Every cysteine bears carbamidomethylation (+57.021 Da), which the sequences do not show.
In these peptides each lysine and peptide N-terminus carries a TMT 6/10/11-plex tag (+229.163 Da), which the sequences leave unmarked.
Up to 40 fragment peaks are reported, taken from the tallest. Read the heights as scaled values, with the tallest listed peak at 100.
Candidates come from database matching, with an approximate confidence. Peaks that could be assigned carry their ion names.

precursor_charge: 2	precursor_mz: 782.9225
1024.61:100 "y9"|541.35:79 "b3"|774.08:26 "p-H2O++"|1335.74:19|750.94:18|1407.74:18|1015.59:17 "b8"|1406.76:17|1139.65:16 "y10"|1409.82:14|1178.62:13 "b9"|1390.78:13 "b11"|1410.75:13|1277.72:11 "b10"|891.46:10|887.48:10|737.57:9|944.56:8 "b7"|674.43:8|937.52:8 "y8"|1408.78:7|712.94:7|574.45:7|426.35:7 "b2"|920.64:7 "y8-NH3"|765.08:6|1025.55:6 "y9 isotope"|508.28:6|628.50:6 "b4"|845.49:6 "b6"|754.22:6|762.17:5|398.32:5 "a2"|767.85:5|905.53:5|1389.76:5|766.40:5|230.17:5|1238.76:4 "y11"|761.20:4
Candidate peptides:
#1 PVDSGCVAYVLR, secure, 99%
PTMs: only the fixed ones
Calculated mass: 1563.8282 Da
Error: +1.4 ppm
Intensity explained: 61%
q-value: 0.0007
Protein: Endoplasmic reticulum transmembrane helix translocase (ATP13A1, Q9HD20)
Taxon: Homo sapiens
Order taken from the database: G5-C6

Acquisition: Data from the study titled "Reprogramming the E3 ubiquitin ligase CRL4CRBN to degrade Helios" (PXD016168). Organism of origin: Homo sapiens. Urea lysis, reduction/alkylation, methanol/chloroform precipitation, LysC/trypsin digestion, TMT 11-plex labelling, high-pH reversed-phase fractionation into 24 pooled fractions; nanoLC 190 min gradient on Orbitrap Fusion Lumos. enzyme=trypsin. Tandem mass spectra were obtained on Orbitrap Fusion Lumos by means of CID fragmentation. Expect fragment mass errors of up to 0.5 m/z.